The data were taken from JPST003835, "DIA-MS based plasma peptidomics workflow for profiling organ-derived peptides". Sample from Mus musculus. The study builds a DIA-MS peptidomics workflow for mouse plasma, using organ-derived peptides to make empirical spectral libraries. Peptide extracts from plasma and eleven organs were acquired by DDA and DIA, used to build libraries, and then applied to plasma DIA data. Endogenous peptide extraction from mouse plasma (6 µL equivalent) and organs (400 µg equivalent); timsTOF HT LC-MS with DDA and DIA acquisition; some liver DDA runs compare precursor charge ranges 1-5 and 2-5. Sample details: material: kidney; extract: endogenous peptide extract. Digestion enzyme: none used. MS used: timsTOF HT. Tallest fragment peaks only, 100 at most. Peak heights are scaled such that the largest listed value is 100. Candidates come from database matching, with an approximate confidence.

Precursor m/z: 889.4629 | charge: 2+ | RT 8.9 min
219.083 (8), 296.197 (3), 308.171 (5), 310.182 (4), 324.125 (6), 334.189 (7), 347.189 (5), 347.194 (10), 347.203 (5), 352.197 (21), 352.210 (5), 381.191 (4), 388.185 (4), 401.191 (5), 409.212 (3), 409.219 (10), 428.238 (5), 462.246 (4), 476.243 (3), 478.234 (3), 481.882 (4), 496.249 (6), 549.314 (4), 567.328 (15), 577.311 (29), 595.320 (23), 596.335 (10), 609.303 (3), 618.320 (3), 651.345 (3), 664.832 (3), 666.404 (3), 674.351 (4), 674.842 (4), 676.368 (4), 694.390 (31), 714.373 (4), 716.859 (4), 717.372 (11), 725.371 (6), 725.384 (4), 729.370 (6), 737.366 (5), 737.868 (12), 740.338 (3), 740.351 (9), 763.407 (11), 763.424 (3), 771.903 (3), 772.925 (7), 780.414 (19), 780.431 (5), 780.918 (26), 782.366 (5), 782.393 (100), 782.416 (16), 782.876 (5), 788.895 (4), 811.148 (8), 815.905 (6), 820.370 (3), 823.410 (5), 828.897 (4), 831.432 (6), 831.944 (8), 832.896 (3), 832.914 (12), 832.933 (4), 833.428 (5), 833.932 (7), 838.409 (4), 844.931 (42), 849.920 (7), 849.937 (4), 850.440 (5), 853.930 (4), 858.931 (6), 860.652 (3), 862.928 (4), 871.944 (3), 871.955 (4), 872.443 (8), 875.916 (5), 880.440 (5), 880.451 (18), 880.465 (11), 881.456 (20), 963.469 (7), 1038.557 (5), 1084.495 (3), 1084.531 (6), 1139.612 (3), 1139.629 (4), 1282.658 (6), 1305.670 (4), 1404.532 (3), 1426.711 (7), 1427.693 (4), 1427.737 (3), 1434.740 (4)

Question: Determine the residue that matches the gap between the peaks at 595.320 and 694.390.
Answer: The spacing comes out at 99.070. That corresponds to valine (V), residue mass 99.068.

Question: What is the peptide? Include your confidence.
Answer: LTHGSVVSTRTYEKEA [99%]

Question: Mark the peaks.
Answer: 334.189 is b3-H2O, 347.194 is y3, 352.197 is b3, 381.191 is internal-HGSV, 409.219 is b4, 476.243 is y4, 478.234 is b5-H2O, 496.249 is b5, 567.328 is a6, 577.311 is b6-H2O, 595.320 is b6, 676.368 is b7-H2O, 694.390 is b7, 740.351 is y6, 763.407 is b8-H2O, 771.903 is b14-NH3²⁺, 780.414 is b14²⁺, 780.918 is b14²⁺ M+1, 782.393 is y14²⁺, 832.914 is y15²⁺, 844.931 is b15²⁺, 880.451 is precursor-H2O²⁺, 1038.557 is b10, 1084.531 is y9, 1139.612 is b11, 1282.658 is y11, 1426.711 is y13

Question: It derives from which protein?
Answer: Fatty acid-binding protein, heart (Fabp3, P11404), residues 118 to 133.